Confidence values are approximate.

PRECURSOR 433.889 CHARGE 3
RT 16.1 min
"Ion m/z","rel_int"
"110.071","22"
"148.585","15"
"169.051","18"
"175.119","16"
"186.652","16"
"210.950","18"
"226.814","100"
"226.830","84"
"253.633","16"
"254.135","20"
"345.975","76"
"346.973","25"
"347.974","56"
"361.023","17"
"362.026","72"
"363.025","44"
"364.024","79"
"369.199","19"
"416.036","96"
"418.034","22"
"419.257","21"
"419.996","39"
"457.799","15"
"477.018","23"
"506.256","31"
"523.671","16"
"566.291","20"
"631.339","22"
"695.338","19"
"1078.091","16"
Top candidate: [+304.2071]-NM[+15.9949]EVHGHR (0.99)
Modifications: a TMTpro tag on the N-terminus and oxidation on M2; Formula: C47[13C]7H87N17[15N]2O16S; Calculated mass: 1298.6474 Da; Intensity explained: 18%; Bond coverage: 6 of 7; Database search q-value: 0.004; Protein match: UgpQ protein (ugpQ, Q6MJG0); Order not shown by the fragments: G6-H7
Labelled peaks:
m/z 506.256: y4+
m/z 631.339: b3-CH4SO+
m/z 110.071: Imm-H
m/z 419.257: b1+
m/z 566.291: b2+
m/z 369.199: y3+
m/z 695.338: b3+
m/z 175.119: y1+
m/z 253.633: y4++

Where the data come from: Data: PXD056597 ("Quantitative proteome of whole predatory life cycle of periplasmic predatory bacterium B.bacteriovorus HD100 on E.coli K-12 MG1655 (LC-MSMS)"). The sample was taken from Bdellovibrio bacteriovorus HD100. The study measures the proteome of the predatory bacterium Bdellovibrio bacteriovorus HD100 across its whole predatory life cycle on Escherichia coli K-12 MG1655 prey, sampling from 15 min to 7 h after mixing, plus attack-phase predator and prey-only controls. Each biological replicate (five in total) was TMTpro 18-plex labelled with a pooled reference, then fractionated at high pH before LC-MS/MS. Sample details: strain: HD100 and K-12 MG1655; material: cell pellet; genotype: wild type; medium: Ca/HEPES buffer. Digest: trypsin. Spectra were acquired on Orbitrap Fusion Lumos.